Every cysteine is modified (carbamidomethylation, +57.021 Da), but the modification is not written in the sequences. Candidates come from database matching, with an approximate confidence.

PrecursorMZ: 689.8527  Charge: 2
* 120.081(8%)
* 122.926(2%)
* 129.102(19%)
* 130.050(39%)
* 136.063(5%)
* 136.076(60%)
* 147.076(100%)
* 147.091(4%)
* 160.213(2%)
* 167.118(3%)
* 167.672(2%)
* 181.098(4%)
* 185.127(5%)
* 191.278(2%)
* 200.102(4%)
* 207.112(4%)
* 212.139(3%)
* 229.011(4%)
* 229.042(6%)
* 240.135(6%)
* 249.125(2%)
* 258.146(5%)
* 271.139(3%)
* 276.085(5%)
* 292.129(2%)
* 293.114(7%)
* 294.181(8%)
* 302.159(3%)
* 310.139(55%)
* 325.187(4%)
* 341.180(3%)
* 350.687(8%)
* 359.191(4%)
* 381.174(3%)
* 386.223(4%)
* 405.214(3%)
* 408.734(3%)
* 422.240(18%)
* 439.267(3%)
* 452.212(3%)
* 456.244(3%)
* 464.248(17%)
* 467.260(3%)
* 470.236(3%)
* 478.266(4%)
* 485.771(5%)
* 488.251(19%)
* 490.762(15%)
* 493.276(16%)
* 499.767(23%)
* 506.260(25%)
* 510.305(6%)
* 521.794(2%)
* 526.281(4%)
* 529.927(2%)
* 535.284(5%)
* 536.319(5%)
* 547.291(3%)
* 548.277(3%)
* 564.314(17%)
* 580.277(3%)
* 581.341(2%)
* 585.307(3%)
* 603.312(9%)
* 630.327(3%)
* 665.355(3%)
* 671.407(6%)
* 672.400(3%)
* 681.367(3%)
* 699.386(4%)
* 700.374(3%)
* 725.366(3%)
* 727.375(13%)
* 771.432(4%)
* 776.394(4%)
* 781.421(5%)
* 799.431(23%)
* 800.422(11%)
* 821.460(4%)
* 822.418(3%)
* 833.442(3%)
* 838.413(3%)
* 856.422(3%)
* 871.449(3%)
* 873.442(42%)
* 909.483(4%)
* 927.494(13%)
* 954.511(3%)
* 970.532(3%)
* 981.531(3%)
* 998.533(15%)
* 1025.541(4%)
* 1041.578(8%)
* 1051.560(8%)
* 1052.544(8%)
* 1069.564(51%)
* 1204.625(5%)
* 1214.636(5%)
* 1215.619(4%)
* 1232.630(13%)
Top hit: KEFTPPVQAAYQ [99%]
Modifications: none
Elemental formula: C64H95N15O19
Bonds covered: 10 of 11
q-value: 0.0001
Precursor neutral mass: 1377.691 Da
Order not fixed by the main ion series: K1-E2
Fragment ions: 147.076 [y1]; 310.139 [y2]; 381.174 [y3]; 452.212 [y4]; 580.277 [y5]; 776.394 [y7]; 873.442 [y8]; 258.146 [b2]; 405.214 [b3]; 506.260 [b4]; 603.312 [b5]; 700.374 [b6]; 350.687 [b6++]; 799.431 [b7]; 927.494 [b8]; 464.248 [b8++]; 998.533 [b9]; 499.767 [b9++]; 1069.564 [b10]; 535.284 [b10++]; 1232.630 [b11]; 130.050 [y1-NH3]; 292.129 [y2-H2O]; 293.114 [y2-NH3]; 856.422 [y8-NH3]; 240.135 [b2-H2O]; 488.251 [b4-H2O]; 585.307 [b5-H2O]; 781.421 [b7-H2O]; 909.483 [b8-H2O]; 490.762 [b9-H2O++]; 1051.560 [b10-H2O]; 1052.544 [b10-NH3]; 526.281 [b10-H2O++]; 1214.636 [b11-H2O]; 1215.619 [b11-NH3]; 478.266 [a4]; 970.532 [a9]; 200.102 [internal QA]; 249.125 [internal FT]; 271.139 [internal QAA]; 294.181 [internal PPV]; 325.187 [internal PVQ]; 422.240 [internal PPVQ]; 467.260 [internal PVQAA]; 493.276 [internal PPVQA]; 564.314 [internal PPVQAA]; 630.327 [internal PVQAAY]; 120.081 [imm(F)]; 136.076 [imm(Y)]

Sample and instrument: Organism: Homo sapiens. Sample conditions: material: frontal cortex; clinical group: Alzheimer's disease. Proteins were proteolysed with Lys-N. MS2 spectra: HCD, acquired on Orbitrap Eclipse.